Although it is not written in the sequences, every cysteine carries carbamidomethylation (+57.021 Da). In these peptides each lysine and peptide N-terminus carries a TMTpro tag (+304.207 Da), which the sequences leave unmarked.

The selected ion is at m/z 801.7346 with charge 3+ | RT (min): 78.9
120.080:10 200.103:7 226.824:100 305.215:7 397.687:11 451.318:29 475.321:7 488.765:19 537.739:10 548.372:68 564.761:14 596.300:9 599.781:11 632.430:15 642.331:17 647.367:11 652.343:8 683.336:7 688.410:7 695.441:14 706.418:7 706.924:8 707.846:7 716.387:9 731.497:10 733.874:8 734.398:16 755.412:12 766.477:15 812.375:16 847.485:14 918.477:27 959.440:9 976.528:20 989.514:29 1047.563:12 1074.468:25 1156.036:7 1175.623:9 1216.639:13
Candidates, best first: {"SGM[+15.9949]SEFDINIAYLTATGHR": "leaning", "SGM[+15.9949]SEFDINLAYLTATGHR": "doubtful"}
Identified fragments (first sequence): 120.08: imm(F), 305.22: whole tag, 596.30: b3, 642.33: y6, 683.34: b4, 755.41: y7, 812.38: b5, 918.48: y8, 959.44: b6, 989.51: y9, 1074.47: b7, 1216.64: y11
Probably co-isolated: AVGDSLEAQQYGIAFPK [z=3] - 451.32: y1, 475.32: b2, 548.37: y2, 647.37: b4, 695.44: y3, 734.40: b5, 766.48: y4, 847.49: b6, 976.53: b7, 1047.56: b8, 1175.62: b9

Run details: The sample was digested using trypsin. The spectra were recorded on Orbitrap Fusion Lumos.